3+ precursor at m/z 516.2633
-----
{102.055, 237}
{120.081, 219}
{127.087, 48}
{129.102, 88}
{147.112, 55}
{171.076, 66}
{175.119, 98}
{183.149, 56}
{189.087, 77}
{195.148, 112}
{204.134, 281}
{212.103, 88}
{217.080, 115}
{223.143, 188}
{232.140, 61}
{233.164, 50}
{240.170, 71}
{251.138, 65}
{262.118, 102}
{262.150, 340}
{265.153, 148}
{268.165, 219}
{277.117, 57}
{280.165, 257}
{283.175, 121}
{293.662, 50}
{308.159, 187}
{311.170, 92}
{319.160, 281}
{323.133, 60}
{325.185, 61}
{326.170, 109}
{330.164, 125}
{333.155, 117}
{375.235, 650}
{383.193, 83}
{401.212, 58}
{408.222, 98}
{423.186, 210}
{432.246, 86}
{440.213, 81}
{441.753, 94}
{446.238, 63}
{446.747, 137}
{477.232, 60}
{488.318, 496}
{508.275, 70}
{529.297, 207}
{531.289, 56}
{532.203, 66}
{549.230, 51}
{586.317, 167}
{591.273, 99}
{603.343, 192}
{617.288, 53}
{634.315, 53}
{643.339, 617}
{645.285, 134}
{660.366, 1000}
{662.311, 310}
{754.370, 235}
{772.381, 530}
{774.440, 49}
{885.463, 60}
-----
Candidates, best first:
  TDIFNALEGGPLDGK, confident
Precursor error: +0.4 ppm
Bonds covered: 13 of 14
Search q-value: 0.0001
Protein match: CBS domain-containing protein (Mp_1g08300, A0AAF6AMW5)
Protein positions: 229-243
Protein's organism: Marchantia polymorpha
Precursor neutral mass: 1545.768 Da
Order taken from the database: T1-D2
Labelled peaks: 102.055: imm(E) | 120.081: imm(F) | 129.102: y1-H2O | 147.112: y1 | 189.087: a2 | 204.134: y2 | 212.103: internal GGP | 217.080: b2 | 265.153: y5++ | 268.165: internal GPL | 293.662: y6++ | 319.160: y3 | 325.185: internal GGPL | 326.170: internal PLD | 330.164: b3 | 333.155: internal FNA | 383.193: internal GPLD | 432.246: y4 | 446.238: internal IFNA | 477.232: b4 | 529.297: y5 | 586.317: y6 | 591.273: b5 | 634.315: a6 | 643.339: y7 | 645.285: b6-NH3 | 662.311: b6 | 754.370: y8-H2O | 772.381: y8 | 885.463: y9

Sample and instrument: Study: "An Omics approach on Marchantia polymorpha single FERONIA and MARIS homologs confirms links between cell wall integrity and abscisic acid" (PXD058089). Species of origin: Marchantia polymorpha. Digestion of the proteins employed trypsin. Spectra were recorded on Q Exactive Plus using HCD fragmentation.